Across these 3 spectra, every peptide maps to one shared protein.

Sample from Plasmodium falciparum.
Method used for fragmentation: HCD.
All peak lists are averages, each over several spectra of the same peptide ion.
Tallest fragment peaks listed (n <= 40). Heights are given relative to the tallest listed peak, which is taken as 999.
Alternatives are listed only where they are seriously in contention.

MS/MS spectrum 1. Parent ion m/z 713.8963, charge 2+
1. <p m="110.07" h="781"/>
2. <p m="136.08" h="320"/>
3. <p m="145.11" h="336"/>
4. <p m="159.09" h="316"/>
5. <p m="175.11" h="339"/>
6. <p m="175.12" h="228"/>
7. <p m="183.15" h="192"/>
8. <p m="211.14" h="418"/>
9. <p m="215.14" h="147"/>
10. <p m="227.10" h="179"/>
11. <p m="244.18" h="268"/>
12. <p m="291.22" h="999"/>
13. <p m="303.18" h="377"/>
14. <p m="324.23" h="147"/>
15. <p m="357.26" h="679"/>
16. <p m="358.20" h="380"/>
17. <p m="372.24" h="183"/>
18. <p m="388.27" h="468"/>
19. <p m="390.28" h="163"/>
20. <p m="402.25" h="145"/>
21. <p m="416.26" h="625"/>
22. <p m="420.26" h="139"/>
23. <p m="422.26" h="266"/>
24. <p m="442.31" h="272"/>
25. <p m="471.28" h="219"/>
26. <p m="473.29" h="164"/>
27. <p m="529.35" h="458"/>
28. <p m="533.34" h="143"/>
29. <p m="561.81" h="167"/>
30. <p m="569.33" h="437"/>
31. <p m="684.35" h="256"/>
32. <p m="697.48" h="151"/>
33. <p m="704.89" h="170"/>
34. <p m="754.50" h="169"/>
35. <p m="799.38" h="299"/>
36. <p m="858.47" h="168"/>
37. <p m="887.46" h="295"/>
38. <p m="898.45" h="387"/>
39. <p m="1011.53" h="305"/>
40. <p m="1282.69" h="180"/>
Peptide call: (+144.10)-GTILVDDFMK(+144.10)
Confidence: 0.99
Ions assigned:
y1+	291.22
b3+	416.26
a3+	388.27
b4+	529.35
y3+	569.33
y6+	898.45
b2+	303.18
tag ion	145.11
y7+	1011.53
y5+	799.38
y2+	422.26
y4+	684.35
parent-H2O++	704.89
b7+	858.47
internal-TI	215.14

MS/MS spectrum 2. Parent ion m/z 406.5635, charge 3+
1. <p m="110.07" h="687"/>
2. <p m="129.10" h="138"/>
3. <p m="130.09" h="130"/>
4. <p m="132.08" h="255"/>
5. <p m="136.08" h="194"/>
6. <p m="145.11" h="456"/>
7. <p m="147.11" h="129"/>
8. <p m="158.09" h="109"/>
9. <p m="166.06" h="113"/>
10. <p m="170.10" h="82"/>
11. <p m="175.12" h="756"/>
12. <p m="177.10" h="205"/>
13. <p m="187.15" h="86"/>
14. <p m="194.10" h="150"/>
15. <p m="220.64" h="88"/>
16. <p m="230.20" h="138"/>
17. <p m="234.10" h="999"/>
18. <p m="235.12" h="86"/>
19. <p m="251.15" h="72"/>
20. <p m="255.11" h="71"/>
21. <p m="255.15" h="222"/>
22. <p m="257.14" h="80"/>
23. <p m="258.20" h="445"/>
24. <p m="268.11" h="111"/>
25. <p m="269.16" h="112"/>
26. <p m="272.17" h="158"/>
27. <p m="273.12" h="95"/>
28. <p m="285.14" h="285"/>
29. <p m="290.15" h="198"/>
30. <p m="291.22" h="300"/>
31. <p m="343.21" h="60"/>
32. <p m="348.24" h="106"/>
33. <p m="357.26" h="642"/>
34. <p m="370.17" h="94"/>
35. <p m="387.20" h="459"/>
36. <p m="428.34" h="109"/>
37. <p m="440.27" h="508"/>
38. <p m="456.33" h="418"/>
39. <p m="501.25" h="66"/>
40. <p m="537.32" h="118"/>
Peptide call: (+144.10)-IVVFNNPDR
Confidence: 0.99
Ions assigned:
y1+	175.12
b2+	357.26
y3+	387.20
tag ion	145.11
b1+	258.20
b3+	456.33
y2+	290.15
y3++	194.10
a1+	230.20
y1-NH3+	158.09
a3+	428.34
y2-NH3+	273.12
y3-NH3+	370.17
y4+	501.25

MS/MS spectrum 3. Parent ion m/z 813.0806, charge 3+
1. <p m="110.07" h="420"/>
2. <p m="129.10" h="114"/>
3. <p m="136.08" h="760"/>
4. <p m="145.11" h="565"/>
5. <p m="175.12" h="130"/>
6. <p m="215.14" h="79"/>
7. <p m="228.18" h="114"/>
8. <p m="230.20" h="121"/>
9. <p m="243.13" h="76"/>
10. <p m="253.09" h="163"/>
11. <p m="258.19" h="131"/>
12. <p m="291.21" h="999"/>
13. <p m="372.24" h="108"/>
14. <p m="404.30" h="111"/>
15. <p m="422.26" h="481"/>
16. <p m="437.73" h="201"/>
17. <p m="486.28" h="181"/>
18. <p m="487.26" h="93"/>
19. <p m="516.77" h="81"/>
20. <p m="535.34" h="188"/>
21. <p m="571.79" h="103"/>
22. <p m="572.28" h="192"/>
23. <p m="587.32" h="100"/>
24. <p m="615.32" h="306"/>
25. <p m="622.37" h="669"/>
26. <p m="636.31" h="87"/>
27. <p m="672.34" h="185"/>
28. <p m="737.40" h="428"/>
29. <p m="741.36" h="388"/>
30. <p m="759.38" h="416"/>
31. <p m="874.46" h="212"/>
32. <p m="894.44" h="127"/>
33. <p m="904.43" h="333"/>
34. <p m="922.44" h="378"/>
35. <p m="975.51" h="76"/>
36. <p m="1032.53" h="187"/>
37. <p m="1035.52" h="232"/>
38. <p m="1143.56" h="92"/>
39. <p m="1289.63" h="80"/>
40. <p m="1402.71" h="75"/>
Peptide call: (+144.10)-INNEGSYIIEQGTHDSLMK(+144.10)
Confidence: 0.99
Ions assigned:
y1+	291.21
immonium Y	136.08
y4+	622.37
tag ion	145.11
y2+	422.26
y5+	737.40
immonium H	110.07
b6+	759.38
b6-H2O+	741.36
b7+	922.44
b7-H2O+	904.43
b4+	615.32
b8+	1035.52
y6+	874.46
y6++	437.73
y9-NH3++	572.28
y3+	535.34
y8+	1032.53
b5+	672.34
b3+	486.28
internal-HD	253.09
b1+	258.19
a7+	894.44
a1+	230.20
b2+	372.24
y9-H2O++	571.79
a4+	587.32
y9-NH3+	1143.56
y10-H2O++	636.31
y8++	516.77
y10+	1289.63
internal-IE-CO	215.14
y7+	975.51
internal-IE	243.13
y11+	1402.71

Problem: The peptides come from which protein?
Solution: Multidrug resistance protein 1 (PF3D7_0523000, Q7K6A5).

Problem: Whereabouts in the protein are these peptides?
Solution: INNEGSYIIEQGTHDSLMK (663-681), GTILVDDFMK (1056-1065), IVVFNNPDR (1381-1389).

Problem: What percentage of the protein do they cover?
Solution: 3% of the protein: 38 of 1419 residues.